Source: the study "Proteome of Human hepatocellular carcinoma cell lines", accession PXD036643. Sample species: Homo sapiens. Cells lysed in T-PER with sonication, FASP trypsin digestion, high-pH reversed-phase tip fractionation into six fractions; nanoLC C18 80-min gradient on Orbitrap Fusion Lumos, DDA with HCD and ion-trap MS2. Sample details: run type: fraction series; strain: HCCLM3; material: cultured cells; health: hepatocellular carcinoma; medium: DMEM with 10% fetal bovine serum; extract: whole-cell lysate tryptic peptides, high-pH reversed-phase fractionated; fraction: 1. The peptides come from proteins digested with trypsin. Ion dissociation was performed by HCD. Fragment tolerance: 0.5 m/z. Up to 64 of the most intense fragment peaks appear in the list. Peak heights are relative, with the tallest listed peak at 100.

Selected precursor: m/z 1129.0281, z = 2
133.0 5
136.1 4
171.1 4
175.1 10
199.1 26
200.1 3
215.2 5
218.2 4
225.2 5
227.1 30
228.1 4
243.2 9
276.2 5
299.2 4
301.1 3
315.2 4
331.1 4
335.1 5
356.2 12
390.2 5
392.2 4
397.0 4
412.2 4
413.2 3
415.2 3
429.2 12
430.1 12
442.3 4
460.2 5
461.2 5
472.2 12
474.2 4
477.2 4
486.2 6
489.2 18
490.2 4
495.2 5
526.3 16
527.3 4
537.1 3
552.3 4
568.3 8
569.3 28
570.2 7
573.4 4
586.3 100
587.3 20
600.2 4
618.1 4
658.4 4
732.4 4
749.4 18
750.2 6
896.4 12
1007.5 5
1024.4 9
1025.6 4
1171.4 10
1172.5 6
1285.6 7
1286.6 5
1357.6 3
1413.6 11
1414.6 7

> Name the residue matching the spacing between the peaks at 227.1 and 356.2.
Delta = 129.1; match: glutamate (E) (residue mass 129.0).

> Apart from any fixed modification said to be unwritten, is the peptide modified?
Yes, record carbamidomethylation on C6 and carbamidomethylation on C19.

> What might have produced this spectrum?
LLELGC(+57.02)GTGANFQFYPPGC(+57.02)R (secure, 99%)

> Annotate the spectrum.
586.3	y5
227.1	b2
569.3	y5-NH3
199.1	a2
587.3	y5 isotope
489.2	y4
749.4	y6
526.3	b5
356.2	b3
472.2	y4-NH3
896.4	y7
1413.6	y12
1171.4	y9
175.1	y1
1024.4	y8
568.3	y5-H2O
570.2	y5-NH3 isotope
1285.6	y10
1414.6	y12 isotope
750.2	y6 isotope
1172.5	y9 isotope
335.1	y2
1286.6	y10 isotope
392.2	y3
527.3	b5 isotope
1025.6	y8 isotope
490.2	y4 isotope
732.4	y6-NH3
136.1	Y immonium
658.4	a6

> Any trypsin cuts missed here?
None were missed.

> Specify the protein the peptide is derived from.
Thiol S-methyltransferase TMT1B (TMT1B, Q6UX53), residues 74 to 93.